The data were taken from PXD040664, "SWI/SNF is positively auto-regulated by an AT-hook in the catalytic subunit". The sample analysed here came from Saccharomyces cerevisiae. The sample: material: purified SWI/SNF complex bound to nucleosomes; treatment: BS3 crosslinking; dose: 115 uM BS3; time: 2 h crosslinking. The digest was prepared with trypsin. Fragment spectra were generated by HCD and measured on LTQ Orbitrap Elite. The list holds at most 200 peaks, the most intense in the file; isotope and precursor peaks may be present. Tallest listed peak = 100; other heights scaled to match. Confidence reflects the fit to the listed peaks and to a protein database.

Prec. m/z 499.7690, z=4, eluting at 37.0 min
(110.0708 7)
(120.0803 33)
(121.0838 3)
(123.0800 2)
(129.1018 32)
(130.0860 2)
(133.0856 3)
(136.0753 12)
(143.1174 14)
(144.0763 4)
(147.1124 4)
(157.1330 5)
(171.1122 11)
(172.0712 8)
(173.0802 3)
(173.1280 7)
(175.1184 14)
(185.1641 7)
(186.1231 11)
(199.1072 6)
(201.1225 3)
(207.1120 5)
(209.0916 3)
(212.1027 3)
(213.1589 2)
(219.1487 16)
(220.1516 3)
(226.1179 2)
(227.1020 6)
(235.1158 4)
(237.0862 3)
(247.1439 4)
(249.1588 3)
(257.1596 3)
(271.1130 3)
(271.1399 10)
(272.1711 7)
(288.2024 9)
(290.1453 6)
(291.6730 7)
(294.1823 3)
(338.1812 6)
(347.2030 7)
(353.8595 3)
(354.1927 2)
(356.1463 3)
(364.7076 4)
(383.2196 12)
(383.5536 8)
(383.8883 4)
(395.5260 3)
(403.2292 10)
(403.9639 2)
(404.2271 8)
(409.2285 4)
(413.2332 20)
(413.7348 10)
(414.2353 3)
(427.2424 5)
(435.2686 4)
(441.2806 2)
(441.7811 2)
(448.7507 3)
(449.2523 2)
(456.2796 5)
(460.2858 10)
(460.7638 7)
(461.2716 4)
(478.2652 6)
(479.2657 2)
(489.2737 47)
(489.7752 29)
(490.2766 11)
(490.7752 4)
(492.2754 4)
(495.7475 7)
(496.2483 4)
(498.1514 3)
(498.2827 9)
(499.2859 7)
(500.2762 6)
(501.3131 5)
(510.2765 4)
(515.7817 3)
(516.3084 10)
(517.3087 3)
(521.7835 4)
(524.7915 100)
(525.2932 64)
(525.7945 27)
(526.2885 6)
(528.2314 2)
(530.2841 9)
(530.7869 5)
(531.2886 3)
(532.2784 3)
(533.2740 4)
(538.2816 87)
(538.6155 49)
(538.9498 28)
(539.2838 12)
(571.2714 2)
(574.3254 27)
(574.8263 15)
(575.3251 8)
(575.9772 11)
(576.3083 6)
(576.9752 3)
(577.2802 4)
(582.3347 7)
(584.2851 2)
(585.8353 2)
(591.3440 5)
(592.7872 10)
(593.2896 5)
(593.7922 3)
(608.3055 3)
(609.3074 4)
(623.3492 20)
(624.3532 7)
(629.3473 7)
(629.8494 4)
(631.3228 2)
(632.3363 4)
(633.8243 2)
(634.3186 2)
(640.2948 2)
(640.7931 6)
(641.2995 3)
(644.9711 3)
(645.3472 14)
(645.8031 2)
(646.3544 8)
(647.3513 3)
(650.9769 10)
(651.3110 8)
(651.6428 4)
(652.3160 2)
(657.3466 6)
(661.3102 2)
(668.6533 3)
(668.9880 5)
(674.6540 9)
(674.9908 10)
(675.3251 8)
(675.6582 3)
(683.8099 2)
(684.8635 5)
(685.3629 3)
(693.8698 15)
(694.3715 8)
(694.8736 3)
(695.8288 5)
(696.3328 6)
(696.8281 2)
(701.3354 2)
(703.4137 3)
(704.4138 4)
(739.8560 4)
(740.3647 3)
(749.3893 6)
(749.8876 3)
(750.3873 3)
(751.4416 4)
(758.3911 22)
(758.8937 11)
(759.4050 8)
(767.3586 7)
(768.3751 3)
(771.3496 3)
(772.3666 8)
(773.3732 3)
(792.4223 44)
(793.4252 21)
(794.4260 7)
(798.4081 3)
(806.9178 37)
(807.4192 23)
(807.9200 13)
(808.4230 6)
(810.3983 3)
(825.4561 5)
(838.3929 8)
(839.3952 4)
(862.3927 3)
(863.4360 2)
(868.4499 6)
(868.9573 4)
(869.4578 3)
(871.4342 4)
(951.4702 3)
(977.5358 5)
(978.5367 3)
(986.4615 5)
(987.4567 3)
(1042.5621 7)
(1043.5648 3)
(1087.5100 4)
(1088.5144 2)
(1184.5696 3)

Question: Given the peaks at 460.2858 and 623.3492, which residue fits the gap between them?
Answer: The spacing comes out at 163.0634. That corresponds to tyrosine (Y), residue mass 163.0633.

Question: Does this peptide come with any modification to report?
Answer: No, nothing to report.

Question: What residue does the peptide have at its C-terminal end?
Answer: Arginine (R)

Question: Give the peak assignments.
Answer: y1 175.12, y3 347.20, y4 460.29, y5 623.35, y6 751.44, y9 1042.56, y9++ 521.78, y10++ 585.84, y11++ 629.35, y12++ 693.87, y13++ 758.39, y14++ 806.92, y14+++ 538.28, y15+++ 575.98, b2 172.07, b3 271.14, y12-H2O++ 684.86, y13-H2O++ 749.39, y14-NH3++ 798.41, a2 144.08, internal PEE 356.15, internal PEESK 571.27, immonium F 120.08, immonium Y 136.08, immonium F isotope 121.08, y14+++ isotope 538.62, y14+++ 2nd isotope 538.95, y14+++ 3rd isotope 539.28, y15+++ isotope 576.31, y5 isotope 624.35, y11++ isotope 629.85, y12-H2O++ isotope 685.36, y12++ isotope 694.37, y12++ 2nd isotope 694.87, y13-H2O++ isotope 749.89, y13-H2O++ 2nd isotope 750.39, y13++ isotope 758.89, y14++ isotope 807.42, y14++ 2nd isotope 807.92, y14++ 3rd isotope 808.42, y9 isotope 1043.56

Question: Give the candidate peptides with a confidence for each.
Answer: NGVIPEESKGSFKYITAR
P(correct): 99%
Runners-up: none

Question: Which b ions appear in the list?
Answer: b2 and b3.

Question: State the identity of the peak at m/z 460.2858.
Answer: m/z 460.2858 = y4; the last 4 residues (ITAR), charge 1+.

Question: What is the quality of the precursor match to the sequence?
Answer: The mass error is +2.2 ppm, as the calculated m/z is 499.7679.

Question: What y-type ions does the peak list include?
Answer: y1, y3, y4, y5, y6, y9, y10, y11, y12, y13, y14 and y15.